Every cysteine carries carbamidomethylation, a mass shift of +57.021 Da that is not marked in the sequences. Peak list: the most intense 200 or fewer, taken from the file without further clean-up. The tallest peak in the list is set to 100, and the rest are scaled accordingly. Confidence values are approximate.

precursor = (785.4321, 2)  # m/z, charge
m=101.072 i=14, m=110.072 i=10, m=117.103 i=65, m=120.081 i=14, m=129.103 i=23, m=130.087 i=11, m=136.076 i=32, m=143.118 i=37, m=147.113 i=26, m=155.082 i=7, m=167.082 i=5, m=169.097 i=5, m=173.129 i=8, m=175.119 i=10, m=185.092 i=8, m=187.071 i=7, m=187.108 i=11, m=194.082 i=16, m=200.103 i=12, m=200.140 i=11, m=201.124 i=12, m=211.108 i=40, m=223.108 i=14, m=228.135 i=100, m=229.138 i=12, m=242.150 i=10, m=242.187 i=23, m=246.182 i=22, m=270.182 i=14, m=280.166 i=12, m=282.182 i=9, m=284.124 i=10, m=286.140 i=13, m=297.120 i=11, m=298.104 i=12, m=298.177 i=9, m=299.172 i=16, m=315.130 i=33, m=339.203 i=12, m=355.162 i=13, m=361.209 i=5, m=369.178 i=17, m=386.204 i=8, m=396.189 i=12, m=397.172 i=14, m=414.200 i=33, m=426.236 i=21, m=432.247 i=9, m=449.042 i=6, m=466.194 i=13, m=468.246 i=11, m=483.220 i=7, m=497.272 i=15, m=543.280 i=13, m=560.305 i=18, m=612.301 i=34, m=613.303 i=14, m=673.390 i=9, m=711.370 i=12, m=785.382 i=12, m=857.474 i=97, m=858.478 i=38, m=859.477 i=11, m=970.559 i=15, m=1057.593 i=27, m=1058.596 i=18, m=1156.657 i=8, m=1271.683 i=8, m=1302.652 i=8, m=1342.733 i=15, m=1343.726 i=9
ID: VQADVSLPSIQADVK
Confidence in the match: high, 99%
Modifications: none
Chemical formula: C68H116N18O24
Calculated monoisotopic mass: 1568.8410 Da
Error: +5.5 ppm
Order not shown by the fragments: V1-Q2, P8-S9
Ions assigned:
y_1+ 147.113
y_2+ 246.182
y_3+ 361.209
y_4+ 432.247
y_5+ 560.305
y_6+ 673.390
y_8+ 857.474
y_9+ 970.559
y_10+ 1057.593
y_11+ 1156.657
y_12+ 1271.683
y_13+ 1342.733
b_2+ 228.135
b_3+ 299.172
b_4+ 414.200
y_1-H2O+ 129.103
y_1-NH3+ 130.087
y_5-NH3+ 543.280
b_2-NH3+ 211.108
b_4-H2O+ 396.189
b_4-NH3+ 397.172
a_2+ 200.140
a_4+ 386.204
int PS-H2O 167.082
int VS-H2O 169.097
int SL-CO 173.129
int PS 185.092
int AD 187.071
int VS 187.108
int QA 200.103
int SL 201.124
int IQ 242.150
int SLP-H2O 280.166
int ADV 286.140
int SLP 298.177
int QAD 315.130
int PSIQ 426.236
int PSIQA 497.272
int PSIQAD 612.301
immonium Q 101.072
b_2+ M+1 229.138
int PSIQAD M+1 613.303
y_8+ M+1 858.478
y_8+ M+2 859.477
y_10+ M+1 1058.596
y_13+ M+1 1343.726

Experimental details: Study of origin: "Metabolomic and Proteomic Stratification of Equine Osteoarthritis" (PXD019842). Source organism: Equus caballus. Sample conditions: material: synovial fluid; extract: ProteoMiner depleted. The proteins were cleaved with trypsin. These spectra were measured on Q Exactive.